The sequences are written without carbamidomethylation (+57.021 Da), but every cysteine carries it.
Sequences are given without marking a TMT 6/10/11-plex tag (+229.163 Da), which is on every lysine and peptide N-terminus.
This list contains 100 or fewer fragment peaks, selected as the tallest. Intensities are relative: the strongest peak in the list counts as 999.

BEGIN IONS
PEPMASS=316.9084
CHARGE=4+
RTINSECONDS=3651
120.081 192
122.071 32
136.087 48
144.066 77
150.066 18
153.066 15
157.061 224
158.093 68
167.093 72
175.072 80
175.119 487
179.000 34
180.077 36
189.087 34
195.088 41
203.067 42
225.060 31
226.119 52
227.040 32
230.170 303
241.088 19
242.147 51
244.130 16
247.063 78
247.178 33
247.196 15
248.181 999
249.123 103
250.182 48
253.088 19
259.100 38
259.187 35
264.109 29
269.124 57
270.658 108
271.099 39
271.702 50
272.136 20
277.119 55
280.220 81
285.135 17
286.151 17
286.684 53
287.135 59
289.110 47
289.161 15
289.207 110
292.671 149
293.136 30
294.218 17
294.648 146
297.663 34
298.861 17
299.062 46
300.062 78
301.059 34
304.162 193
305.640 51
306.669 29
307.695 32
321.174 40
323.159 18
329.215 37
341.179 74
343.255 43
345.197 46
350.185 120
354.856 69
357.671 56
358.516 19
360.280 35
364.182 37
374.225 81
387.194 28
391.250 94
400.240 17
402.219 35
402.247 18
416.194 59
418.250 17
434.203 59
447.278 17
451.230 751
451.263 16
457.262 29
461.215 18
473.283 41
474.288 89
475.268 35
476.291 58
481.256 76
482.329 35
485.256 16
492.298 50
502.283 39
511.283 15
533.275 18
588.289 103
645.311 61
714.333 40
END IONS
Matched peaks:
m/z 175.119: y1
m/z 304.162: y2
m/z 451.230: y3
m/z 226.119: y3^2+
m/z 588.289: y4
m/z 294.648: y4^2+
m/z 645.311: y5
m/z 323.159: y5^2+
m/z 533.275: b3
m/z 158.093: y1-NH3
m/z 286.151: y2-H2O
m/z 287.135: y2-NH3
m/z 434.203: y3-NH3
m/z 714.333: y6-H2O
m/z 357.671: y6-H2O^2+
m/z 289.207: a1
m/z 120.081: imm(F)
m/z 230.170: whole tag
Proposed sequence: SDTSGHFER, almost certain
Theoretical neutral mass: 1263.6047 Da | Mass error: -0.1 ppm | Bond coverage: 6 of 8 | Protein match: Annexin A7 (ANXA7, P20073) | Residues: 313-321 | Observed mass: 1263.604 Da

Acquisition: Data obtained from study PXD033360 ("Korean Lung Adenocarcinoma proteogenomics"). Material from Homo sapiens was analysed. Recorded for this sample: material: lung tissue; clinical group: never-smoker lung adenocarcinoma without EGFR or ALK alteration; extract: tryptic peptides, high-pH reversed-phase fraction, global proteome; fraction: 14. The digestion used trypsin. Acquisition details: instrument Q Exactive, fragmentation HCD.